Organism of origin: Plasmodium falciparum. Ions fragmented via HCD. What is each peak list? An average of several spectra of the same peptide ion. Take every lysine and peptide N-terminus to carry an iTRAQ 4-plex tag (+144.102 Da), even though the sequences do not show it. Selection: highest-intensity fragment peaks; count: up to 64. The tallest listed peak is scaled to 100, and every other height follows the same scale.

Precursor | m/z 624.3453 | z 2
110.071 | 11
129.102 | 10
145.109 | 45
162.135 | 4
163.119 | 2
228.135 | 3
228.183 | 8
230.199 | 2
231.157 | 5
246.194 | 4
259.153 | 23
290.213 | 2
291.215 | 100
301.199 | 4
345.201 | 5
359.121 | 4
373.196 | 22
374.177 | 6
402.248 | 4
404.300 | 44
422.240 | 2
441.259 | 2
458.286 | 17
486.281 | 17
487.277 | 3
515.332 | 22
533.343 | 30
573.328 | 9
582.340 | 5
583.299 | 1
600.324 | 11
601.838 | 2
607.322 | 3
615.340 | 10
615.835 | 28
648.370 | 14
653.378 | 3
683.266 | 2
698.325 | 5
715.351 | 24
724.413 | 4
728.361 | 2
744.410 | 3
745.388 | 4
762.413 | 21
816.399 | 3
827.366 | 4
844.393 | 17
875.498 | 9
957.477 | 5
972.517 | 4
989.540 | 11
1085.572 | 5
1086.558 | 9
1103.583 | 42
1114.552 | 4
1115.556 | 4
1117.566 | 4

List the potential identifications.
NNINDEIK [0.99]

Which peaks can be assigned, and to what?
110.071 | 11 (unknown)
129.102 | 10 (unknown)
145.109 | 45 (intact tag)
162.135 | 4 (unknown)
163.119 | 2 (unknown)
228.135 | 3 (NI internal)
228.183 | 8 (unknown)
230.199 | 2 (unknown)
231.157 | 5 (a1)
246.194 | 4 (unknown)
259.153 | 23 (b1)
290.213 | 2 (unknown)
291.215 | 100 (y1)
301.199 | 4 (unknown)
345.201 | 5 (a2)
359.121 | 4 (NDE internal)
373.196 | 22 (b2)
374.177 | 6 (unknown)
402.248 | 4 (unknown)
404.300 | 44 (y2)
422.240 | 2 (unknown)
441.259 | 2 (unknown)
458.286 | 17 (a3)
486.281 | 17 (b3)
487.277 | 3 (b3 13C)
515.332 | 22 (y3-H2O)
533.343 | 30 (y3)
573.328 | 9 (unknown)
582.340 | 5 (unknown)
583.299 | 1 (b4-NH3)
600.324 | 11 (b4)
601.838 | 2 (unknown)
607.322 | 3 (unknown)
615.340 | 10 (parent-H2O++)
615.835 | 28 (parent-NH3++)
648.370 | 14 (y4)
653.378 | 3 (unknown)
683.266 | 2 (unknown)
698.325 | 5 (b5-NH3)
715.351 | 24 (b5)
724.413 | 4 (unknown)
728.361 | 2 (unknown)
744.410 | 3 (y5-H2O)
745.388 | 4 (y5-NH3)
762.413 | 21 (y5)
816.399 | 3 (a6)
827.366 | 4 (b6-NH3)
844.393 | 17 (b6)
875.498 | 9 (y6)
957.477 | 5 (b7)
972.517 | 4 (y7-NH3)
989.540 | 11 (y7)
1085.572 | 5 (unknown)
1086.558 | 9 (unknown)
1103.583 | 42 (unknown)
1114.552 | 4 (unknown)
1115.556 | 4 (unknown)
1117.566 | 4 (unknown)

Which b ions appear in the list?
b1, b2, b3, b4, b5, b6 and b7.

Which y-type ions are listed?
y1, y2, y3, y4, y5, y6 and y7.

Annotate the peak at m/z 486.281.
That's b3 at m/z 486.281, in other words the first 3 residues (NNI), charge 1+.